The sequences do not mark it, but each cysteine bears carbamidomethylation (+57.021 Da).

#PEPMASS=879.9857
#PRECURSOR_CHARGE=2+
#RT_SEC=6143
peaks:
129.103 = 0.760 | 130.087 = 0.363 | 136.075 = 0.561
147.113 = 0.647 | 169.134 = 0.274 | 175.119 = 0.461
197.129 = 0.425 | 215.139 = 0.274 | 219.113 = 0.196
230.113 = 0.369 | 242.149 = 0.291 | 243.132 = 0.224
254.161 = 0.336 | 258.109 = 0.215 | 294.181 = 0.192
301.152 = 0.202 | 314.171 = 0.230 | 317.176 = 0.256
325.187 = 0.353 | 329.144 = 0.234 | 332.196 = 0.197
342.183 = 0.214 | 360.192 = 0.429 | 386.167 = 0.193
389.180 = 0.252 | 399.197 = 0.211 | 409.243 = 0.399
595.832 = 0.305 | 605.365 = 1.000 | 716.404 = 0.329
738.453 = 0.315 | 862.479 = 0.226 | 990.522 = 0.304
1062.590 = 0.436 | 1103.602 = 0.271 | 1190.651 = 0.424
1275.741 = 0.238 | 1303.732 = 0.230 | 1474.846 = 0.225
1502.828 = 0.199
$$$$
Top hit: ITQAELIQEQPVYVK
Posterior probability: 0.99
Other contenders: -
Modified residues: none
Molecular formula: C80H131N19O25
Share of listed intensity explained: 53%
Bond coverage: 6 of 14
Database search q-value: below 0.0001
Protein's organism: Schistosoma mansoni
Order not shown by the fragments: I1-T2, Q3-L6, Q8-Q10, P11-V12, Y13-V14
Interpreted peaks: y1 147.113, y3 409.243, y5 605.365, y8 990.522, y9 1103.602, b2 215.139, y1-H2O 129.103, y1-NH3 130.087, y6-NH3 716.404, b2-H2O 197.129, b3-H2O 325.187, internal-TQA 301.152, internal-AEL 314.171, internal-QAE 329.144, internal-PVY 360.192, internal-QEQ 386.167, immonium Y 136.075

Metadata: Sample origin: Schistosoma mansoni. enzyme=trypsin.